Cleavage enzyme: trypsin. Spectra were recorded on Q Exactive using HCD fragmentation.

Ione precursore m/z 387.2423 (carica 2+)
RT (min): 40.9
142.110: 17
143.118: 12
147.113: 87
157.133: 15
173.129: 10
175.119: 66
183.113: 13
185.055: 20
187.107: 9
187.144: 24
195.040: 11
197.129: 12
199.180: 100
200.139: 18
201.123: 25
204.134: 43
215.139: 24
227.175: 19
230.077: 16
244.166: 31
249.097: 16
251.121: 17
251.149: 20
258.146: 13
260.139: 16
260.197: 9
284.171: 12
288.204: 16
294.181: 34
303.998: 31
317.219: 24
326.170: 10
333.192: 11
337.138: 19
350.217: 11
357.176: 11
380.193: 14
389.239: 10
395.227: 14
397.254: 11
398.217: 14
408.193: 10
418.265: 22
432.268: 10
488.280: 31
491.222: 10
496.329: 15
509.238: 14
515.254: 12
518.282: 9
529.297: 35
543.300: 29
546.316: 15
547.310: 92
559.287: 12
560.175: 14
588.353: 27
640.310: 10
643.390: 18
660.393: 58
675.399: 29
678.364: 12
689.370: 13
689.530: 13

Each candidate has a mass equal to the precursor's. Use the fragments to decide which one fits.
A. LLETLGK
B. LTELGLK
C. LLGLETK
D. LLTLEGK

(A)
Compare the matched b and y ions: 7 for A, 5 for B, 4 for C and 5 for D.

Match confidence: 0.98
Interpreted peaks: 147.113: y1+, 187.107: y2-NH3+, 199.180: a2+, 201.123: y4-NH3++, 204.134: y2+, 227.175: b2+, 317.219: y3+, 418.265: y4+, 529.297: y5-H2O+, 547.310: y5+, 660.393: y6+